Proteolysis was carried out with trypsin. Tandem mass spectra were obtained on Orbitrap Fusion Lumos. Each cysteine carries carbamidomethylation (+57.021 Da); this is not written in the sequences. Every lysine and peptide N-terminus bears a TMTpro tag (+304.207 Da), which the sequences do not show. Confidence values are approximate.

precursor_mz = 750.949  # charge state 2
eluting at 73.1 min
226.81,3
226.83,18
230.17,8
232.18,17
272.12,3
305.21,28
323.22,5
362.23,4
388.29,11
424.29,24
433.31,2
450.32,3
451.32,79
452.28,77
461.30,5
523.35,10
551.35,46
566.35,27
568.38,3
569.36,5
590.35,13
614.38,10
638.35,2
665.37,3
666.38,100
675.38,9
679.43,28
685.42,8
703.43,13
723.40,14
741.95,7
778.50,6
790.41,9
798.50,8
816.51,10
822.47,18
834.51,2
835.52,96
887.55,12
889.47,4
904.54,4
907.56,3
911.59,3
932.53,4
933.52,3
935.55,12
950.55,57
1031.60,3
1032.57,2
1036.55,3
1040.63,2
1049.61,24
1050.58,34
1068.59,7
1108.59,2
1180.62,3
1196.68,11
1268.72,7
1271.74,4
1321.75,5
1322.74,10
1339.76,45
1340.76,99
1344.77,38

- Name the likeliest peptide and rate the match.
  {"FVN[+0.9840]GVLDK": "99%"}

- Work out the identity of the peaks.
  272.12,internal-VN[+0.9840]G
305.21,cleaved tag
424.29,a1
433.31,y1-H2O
451.32,y1
452.28,b1
523.35,a2
551.35,b2
566.35,y2
666.38,b3
679.43,y3
723.40,b4
741.95,precursor-H2O 2+
778.50,y4
822.47,b5
835.52,y5
907.56,a6
932.53,y6-H2O
933.52,y6-NH3
935.55,b6
950.55,y6
1031.60,y7-H2O
1032.57,b7-H2O
1049.61,y7
1050.58,b7

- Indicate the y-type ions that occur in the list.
  y1, y2, y3, y4, y5, y6 and y7.

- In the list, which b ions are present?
  b1, b2, b3, b4, b5, b6 and b7.

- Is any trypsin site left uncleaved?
  No missed sites.

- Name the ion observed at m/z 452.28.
  The ion b1 gives the peak at m/z 452.28; it corresponds to the first residue (F), charge 1+.